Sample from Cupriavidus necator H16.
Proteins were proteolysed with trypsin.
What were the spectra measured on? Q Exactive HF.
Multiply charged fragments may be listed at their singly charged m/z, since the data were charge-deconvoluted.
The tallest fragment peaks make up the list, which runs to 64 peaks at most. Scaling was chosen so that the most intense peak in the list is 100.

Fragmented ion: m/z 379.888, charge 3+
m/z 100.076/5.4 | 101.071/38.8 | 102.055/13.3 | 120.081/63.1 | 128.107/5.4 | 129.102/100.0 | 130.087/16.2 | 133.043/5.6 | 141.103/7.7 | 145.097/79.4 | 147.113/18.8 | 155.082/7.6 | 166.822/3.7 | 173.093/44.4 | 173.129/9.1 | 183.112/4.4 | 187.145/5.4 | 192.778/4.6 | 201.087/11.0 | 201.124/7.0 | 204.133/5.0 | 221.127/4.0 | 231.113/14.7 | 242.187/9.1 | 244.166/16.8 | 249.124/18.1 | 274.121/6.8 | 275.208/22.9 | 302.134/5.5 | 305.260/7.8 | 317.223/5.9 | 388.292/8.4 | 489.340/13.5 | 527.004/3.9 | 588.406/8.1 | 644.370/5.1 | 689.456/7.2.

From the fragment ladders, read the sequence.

The precursor is at m/z 379.888, its charge is 3+, and its neutral mass is 1136.642 Da.

y series read C-terminus first; origin at water plus a proton (19.018):
y1 147.113: +128.095 = K
y2 275.208: +128.095 = K
y3 388.292: +113.084 = L/I
y4 489.340: +101.048 = T
y5 588.406: +99.066 = V
y6 689.456: +101.050 = T
Taking the last y ion from MH+ leaves 448.19 = a gap (residues unknown)

b ions, from the N-terminus, starting at a proton (1.007):
b2 173.093: +172.086 = a gap that may be A + T (this step gives no order)
b3 302.134: +129.041 = E

The complement of y 689.456 lies 147.07 from b 302.134: F

From these steps alone: (172.086 Da)EFTVTLKK. Leu and Ile weigh the same, so both are written L.

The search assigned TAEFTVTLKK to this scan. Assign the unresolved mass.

172.086 = TA (calculated 172.085)
The peptide's calculated mass is 1136.644 Da.

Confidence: almost certain
Peak identities: y1-H2O (129.10) | a2 (145.10) | imm. F (120.08) | b2 (173.09) | y2 (275.21) | y1 (147.11) | internal FT (249.12) | y1-NH3 (130.09) | internal FT-H2O (231.11) | y4 (489.34) | imm. E (102.06) | internal AE (201.09) | internal TV-CO (173.13) | internal LK (242.19) | y3 (388.29) | y5 (588.41) | b2-H2O (155.08) | y6 (689.46) | internal TV (201.12) | b3 (302.13) | internal TV-H2O (183.11) | internal FT-CO (221.13)